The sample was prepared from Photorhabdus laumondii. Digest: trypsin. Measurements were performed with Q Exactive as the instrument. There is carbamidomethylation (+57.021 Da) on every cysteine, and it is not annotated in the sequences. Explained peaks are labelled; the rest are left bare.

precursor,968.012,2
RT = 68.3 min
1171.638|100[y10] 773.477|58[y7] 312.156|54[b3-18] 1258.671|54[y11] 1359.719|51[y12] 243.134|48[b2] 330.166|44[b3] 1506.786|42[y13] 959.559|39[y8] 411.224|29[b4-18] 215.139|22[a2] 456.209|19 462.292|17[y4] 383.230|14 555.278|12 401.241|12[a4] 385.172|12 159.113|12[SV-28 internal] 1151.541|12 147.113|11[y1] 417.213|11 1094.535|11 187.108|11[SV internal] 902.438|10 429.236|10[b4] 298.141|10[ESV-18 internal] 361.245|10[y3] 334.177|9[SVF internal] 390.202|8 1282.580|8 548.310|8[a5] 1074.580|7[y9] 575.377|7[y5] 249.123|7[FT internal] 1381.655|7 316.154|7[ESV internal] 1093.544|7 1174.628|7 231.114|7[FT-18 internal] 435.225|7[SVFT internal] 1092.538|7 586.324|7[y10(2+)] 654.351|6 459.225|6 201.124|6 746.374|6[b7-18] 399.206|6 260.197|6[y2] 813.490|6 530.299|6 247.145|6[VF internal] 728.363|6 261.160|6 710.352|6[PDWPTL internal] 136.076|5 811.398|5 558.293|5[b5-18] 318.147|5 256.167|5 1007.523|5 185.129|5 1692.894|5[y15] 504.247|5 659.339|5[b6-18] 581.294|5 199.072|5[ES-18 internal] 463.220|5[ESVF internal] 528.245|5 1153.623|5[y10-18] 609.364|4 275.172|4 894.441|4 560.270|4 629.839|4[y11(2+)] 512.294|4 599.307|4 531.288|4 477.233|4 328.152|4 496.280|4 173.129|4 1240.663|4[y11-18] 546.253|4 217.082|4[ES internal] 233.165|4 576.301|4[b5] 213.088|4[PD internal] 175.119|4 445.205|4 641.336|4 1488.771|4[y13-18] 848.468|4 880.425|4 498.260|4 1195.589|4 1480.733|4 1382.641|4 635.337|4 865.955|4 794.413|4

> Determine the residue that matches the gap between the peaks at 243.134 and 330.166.
Difference 87.032, in line with serine (S) (residue mass 87.032).

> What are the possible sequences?
LESVFTSPDWPTLTTIK [99%]

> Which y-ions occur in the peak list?
y1, y2, y3, y4, y5, y7, y8, y9, y10, y11, y12, y13 and y15.

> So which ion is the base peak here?
m/z 1171.638 = y10; the last 10 residues (PDWPTLTTIK), charge 1+.

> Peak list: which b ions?
b2, b3, b4 and b5.